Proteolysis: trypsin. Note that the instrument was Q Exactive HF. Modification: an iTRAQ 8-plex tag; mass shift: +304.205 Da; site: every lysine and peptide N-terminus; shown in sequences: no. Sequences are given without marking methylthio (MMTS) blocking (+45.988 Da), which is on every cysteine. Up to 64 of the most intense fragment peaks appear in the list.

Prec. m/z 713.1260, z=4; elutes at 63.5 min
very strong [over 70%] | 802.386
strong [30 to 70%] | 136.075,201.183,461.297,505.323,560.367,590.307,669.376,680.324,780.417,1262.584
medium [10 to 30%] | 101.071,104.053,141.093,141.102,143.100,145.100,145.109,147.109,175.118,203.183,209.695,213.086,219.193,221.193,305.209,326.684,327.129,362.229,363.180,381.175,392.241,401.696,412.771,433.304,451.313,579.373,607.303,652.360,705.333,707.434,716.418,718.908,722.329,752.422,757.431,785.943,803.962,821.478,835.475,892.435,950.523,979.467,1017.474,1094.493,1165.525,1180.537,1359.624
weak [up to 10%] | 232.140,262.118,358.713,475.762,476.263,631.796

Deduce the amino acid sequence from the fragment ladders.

Neutral mass 2848.475 Da (precursor m/z 713.1260, 4+).

Series: y; read from: C-terminus; start: water plus a proton (19.018):
y1 175.118: +156.100 = R
y2 232.140: +57.022 = G
y3 363.180: +131.040 = M
y4 476.263: +113.083 = L/I
y5 590.307: +114.044 = N
y6 705.333: +115.026 = D
y7 802.386: +97.053 = P
y9 1017.474: +215.088 = possibly N + T, or Q + S (order not shown)
y10 1180.537: +163.063 = Y
MH+ - last y ion: 1668.95 = a gap of unknown composition

Take a proton (1.007) as the start and read the b series from the N-terminus:
b1 362.229: +361.222 = G with the terminal +304.21
b2 461.297: +99.068 = V
b3 560.367: +99.070 = V
b4 707.434: +147.067 = F
b5 821.478: +114.044 = N
b6 950.523: +129.045 = E

The complement of y 1180.537 lies 719.43 from b 950.523: a gap of unknown composition

Combined: GVVFNE<gap 719.43>Y<gap 215.088>PDNLMGR. These steps give only the mass of each gap. L = Leu or Ile.

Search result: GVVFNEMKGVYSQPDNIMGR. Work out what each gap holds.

MK[iTRAQ8plex]GV weighs 719.431, for the gap of 719.43.
SQ weighs 215.091, for the gap of 215.088.
The peptide's calculated mass is 2848.483 Da.

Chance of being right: 99%
Peak annotations: y1 = 175.118, y2 = 232.140, y3 = 363.180, y4 = 476.263, y5 = 590.307, y6 = 705.333, y7 = 802.386, y7 2+ = 401.696, y9 = 1017.474, y10 = 1180.537, b1 = 362.229, b2 = 461.297, b3 = 560.367, b4 = 707.434, b5 = 821.478, b6 = 950.523, b8 2+ = 757.431, b9 2+ = 785.943, b10 2+ = 835.475, y11-NH3 = 1262.584, y11-NH3 2+ = 631.796, a2 = 433.304, PD internal = 213.086, FN internal = 262.118, PDN internal = 327.129, Q immonium = 101.071, M immonium = 104.053, Y immonium = 136.075, tag ion = 305.209